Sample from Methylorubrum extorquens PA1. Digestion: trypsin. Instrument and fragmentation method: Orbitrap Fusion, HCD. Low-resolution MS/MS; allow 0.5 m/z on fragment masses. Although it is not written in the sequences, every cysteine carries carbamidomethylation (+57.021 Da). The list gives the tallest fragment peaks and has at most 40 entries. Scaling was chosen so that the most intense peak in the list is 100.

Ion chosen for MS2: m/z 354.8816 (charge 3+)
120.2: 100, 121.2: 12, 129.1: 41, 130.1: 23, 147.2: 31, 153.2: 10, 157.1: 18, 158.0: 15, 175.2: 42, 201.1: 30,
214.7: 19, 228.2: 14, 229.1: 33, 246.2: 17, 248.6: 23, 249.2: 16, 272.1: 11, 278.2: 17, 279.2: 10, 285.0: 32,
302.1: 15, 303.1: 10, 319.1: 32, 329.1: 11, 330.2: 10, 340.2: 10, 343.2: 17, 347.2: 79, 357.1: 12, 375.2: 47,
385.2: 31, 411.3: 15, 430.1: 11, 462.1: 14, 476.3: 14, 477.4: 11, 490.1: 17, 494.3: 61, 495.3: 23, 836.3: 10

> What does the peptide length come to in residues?
9 residues.

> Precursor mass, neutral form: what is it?
1061.623 Da. Working: subtract the proton mass 1.00728 from the m/z, then multiply by 3.

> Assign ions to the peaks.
{"120.2": "immonium F", "157.1": "y1-18", "175.2": "y1", "228.2": "b2", "229.1": "b4^2", "246.2": "y2", "285.0": "b5^2", "343.2": "b3", "347.2": "y3", "476.3": "y4-18", "494.3": "y4", "495.3": "y4 iso1"}

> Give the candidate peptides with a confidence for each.
VKDILFTAR, 99%

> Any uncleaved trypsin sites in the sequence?
1 found, after K2.